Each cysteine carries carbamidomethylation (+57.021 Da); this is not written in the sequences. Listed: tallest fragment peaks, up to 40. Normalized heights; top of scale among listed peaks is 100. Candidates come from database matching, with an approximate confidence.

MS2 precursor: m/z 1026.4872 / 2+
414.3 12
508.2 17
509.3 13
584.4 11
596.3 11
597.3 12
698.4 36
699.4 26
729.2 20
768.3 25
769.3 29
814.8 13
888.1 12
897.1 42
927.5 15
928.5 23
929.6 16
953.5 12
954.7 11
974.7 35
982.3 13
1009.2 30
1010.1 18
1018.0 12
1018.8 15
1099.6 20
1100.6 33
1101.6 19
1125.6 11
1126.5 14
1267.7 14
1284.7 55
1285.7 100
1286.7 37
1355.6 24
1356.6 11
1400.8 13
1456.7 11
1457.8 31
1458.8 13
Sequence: FLYGDGN[+0.9840]GKGDNDNGLGPLK, confident
Mods: deamidation on N7; Molecular formula: C89H134N24O32; Theoretical neutral mass: 2050.9596 Da; Error: +0.1 ppm; Bond coverage: 8 of 19
Assignments: 414.3 y4; 584.4 y6 +GL; 698.4 y7 +N; 927.5 y9 +ND; 1099.6 y11 +GD; 1284.7 y13 +GK; 1456.7 y15 +GN[+0.9840]; 729.2 y15²⁺; 814.8 y17²⁺ +GD; 596.3 b5; 768.3 b7 +GN[+0.9840]; 953.5 b9 +GK; 1125.6 b11 +GD; 1267.7 y13-NH3

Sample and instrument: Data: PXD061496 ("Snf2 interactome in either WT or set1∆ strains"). The sample is from Saccharomyces cerevisiae. Experimental condition: material: Snf2-GFP affinity purification; extract: GFP nanobody pull-down, in-gel trypsin digest. Cleavage enzyme: trypsin. Instrument: Orbitrap Fusion. Fragment tolerance: 0.5 m/z.